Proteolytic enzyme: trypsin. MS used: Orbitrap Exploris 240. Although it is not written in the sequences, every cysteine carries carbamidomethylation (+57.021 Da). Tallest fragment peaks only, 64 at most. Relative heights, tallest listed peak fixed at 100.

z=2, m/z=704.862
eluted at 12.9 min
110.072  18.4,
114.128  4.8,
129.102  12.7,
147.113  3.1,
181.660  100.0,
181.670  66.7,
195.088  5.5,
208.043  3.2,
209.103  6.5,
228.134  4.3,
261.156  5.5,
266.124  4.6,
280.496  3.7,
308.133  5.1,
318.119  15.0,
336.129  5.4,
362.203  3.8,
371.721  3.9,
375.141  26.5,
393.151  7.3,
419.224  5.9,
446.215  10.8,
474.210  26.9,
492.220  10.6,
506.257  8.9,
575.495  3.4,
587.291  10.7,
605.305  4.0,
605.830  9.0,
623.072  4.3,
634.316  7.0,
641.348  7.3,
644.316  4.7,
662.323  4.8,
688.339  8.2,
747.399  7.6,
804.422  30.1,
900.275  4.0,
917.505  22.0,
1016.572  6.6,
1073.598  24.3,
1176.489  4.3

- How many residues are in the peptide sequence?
  Peptide length = 14 residues.

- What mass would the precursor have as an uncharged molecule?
  1407.709 Da, obtained as 2 × (m/z − 1.00728).

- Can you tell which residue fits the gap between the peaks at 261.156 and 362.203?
  Subtraction gives 101.047, which matches the residue mass of threonine (T) (101.048).

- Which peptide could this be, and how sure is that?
  - (pyro)-QSHGVIGLQSGTNK	secure

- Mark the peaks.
  y1	147.113
y2	261.156
y3	362.203
y4	419.224
y5	506.257
y6	634.316
y7	747.399
y8	804.422
y9	917.505
y10	1016.572
y11	1073.598
y12²⁺	605.830
b3	336.129
b4	393.151
b5	492.220
b6	605.305
b7	662.323
y1-H2O	129.102
b3-H2O	318.119
b4-H2O	375.141
b5-H2O	474.210
b6-H2O	587.291
b7-H2O	644.316
a3	308.133
HG internal	195.088
imm H	110.072